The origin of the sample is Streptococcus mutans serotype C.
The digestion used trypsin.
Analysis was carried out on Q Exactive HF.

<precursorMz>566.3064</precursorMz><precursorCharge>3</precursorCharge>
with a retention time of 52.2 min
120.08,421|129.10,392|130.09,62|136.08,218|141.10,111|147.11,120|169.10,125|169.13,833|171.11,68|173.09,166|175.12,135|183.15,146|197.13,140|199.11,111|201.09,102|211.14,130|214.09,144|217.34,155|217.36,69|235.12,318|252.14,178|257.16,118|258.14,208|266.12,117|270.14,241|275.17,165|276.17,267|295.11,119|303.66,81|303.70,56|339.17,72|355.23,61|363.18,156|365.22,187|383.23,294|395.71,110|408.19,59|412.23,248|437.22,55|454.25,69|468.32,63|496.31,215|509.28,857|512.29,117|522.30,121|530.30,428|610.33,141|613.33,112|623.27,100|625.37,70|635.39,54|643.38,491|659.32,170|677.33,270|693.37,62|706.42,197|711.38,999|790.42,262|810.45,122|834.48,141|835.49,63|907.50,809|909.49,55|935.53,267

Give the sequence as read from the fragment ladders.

At charge 3+, a precursor m/z of 566.3064 gives a neutral mass of 1695.897 Da.

y ladder, starting at 19.018 for water plus a proton, read from the C-terminus:
y1 147.11: +128.09 = K
y2 275.17: +128.06 = Q
y3 412.23: +137.06 = H
y4 509.28: +97.05 = P
y5 610.33: +101.05 = T
y6 711.38: +101.05 = T
y7 810.45: +99.07 = V
y8 907.50: +97.05 = P
Gap between the last y ion and the whole peptide (MH+): 789.40 = a gap of unknown composition

b series (read from the N-terminus; start 1.007, a proton):
b2 211.14: +210.13 = a mass that would fit L/I + P
b4 383.23: +172.09 = a mass that would fit A + T
b5 496.31: +113.08 = L/I
b6 643.38: +147.07 = F
b7 790.42: +147.04 = M(+15.99)

So far the sequence reads <gap 210.13><gap 172.09>LFM[+15.9949]PVTTPHQK, with masses in place of the unread parts. Leu and Ile weigh the same, so both are written L.

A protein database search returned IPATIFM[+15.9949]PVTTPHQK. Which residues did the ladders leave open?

Gap 210.13 -> IP (210.137)
Gap 172.09 -> AT (172.085)
The whole peptide comes to 1695.902 Da, against 1695.897 measured.

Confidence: 98%
Ions assigned:
y1 147.11
y2 275.17
y3 412.23
y4 509.28
y5 610.33
y6 711.38
y7 810.45
y8 907.50
y8²⁺ 454.25
b2 211.14
b4 383.23
b5 496.31
b6 643.38
b7 790.42
y1-H2O 129.10
y1-NH3 130.09
y2-H2O 257.16
y2-NH3 258.14
y6-H2O 693.37
b4-H2O 365.22
b6-H2O 625.37
a2 183.15
a4 355.23
a5 468.32
PA-CO internal 141.10
PA internal 169.10
PV-CO internal 169.13
TP-CO internal 171.11
AT internal 173.09
PV internal 197.13
TP internal 199.11
PH internal 235.12
PAT-H2O internal 252.14
HQ internal 266.12
PAT internal 270.14
FM[+15.9949] internal 295.11
PHQ internal 363.18
IFM[+15.9949] internal 408.19
TTPH internal 437.22
PATIF internal 530.30
PATIFM[+15.9949] internal 677.33
Imm-F 120.08